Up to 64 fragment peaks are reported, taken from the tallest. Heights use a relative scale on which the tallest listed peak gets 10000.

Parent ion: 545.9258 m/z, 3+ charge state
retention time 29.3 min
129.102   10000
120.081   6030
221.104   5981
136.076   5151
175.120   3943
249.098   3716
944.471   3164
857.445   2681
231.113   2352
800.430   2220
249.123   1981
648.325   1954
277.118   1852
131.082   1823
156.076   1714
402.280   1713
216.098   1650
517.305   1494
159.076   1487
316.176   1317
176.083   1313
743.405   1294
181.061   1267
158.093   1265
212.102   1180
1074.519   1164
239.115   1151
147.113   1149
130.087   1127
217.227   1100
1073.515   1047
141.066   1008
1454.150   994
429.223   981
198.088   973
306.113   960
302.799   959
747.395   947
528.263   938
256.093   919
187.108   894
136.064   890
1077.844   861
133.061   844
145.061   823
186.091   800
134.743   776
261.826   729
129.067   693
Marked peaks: imm F 120.08; y1 175.12; y9 944.47; y8 857.45; y7 800.43; a2 131.08; y3 402.28; y4 517.31; b2 159.08; y6 743.41; y1-NH3 158.09; int(GGP) 212.10; y10 13C 1074.52; y10 1073.52; b2-H2O 141.07; y8^2+ 429.22; y10-H2O^2+ 528.26
Suggested sequence: ASQFEESGGPEDKVR [near certain, 99%]
Modified residues: none | Calculated monoisotopic mass: 1634.7536 Da | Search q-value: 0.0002

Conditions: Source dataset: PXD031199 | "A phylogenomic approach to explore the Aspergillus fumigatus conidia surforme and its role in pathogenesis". Recorded for this sample: material: conidial surface peptides (trypsin shaving); medium: potato dextrose agar. Proteins were proteolysed with trypsin. The mass spectrometer was Q Exactive HF.